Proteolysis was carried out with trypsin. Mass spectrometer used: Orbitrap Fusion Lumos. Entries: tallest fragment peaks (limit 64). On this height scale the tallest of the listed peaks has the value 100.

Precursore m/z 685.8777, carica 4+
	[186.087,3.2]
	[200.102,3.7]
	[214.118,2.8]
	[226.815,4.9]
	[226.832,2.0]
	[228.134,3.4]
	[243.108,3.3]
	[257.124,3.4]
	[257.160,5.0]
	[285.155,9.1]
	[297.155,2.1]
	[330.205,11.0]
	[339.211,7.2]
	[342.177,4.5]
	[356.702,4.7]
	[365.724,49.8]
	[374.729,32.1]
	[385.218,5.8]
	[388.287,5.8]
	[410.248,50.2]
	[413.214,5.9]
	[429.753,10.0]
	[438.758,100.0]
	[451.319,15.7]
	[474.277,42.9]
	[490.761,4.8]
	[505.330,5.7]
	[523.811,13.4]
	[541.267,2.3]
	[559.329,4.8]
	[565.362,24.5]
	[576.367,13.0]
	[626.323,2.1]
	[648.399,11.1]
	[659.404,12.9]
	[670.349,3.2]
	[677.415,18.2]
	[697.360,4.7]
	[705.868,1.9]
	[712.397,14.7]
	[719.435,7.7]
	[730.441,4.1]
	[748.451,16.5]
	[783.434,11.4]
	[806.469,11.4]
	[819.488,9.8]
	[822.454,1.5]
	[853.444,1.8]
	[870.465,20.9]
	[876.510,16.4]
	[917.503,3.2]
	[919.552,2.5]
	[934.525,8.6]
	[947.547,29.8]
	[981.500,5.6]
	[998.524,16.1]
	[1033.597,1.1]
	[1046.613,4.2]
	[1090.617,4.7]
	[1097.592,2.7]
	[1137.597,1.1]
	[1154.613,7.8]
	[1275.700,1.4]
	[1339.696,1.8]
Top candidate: [TMTpro]-SLATAAGAVAGGVAGQGVQSAM[Oxidation]NK[TMTpro]
Confidence: high
Explained intensity: 50% | Bond coverage: 18 of 23 | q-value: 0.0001 | Precursor neutral mass: 2739.482 Da | Residues the ladder does not order: S1-L2, A10-V13, G15-Q16
Assignments: 186.087: int(AGG), 200.102: int(AAG), 214.118: int(GGV), 228.134: int(GAV), 243.108: int(GQG), 257.124: int(AGQ), 285.155: int(QGV), 342.177: int(GQGV), 356.702: y3^2, 413.214: int(QGVQ), 451.319: y1, 490.761: y6-18^2, 505.330: b2, 565.362: y2, 576.367: b3, 648.399: y3-64, 659.404: b4-18, 670.349: y10^2, 677.415: b4, 697.360: y11-17^2, 705.868: y11^2, 712.397: y3, 719.435: y4-64, 730.441: b5-18, 748.451: b5, 783.434: y4, 806.469: y5-64, 819.488: b6, 853.444: y5-17, 870.465: y5, 876.510: b7, 919.552: a8, 934.525: y6-64, 947.547: b8, 981.500: y6-17, 998.524: y6, 1033.597: y7-64, 1046.613: b9, 1090.617: y8-64, 1097.592: y7, 1137.597: y8-17, 1154.613: y8, 1275.700: y10-64, 1339.696: y10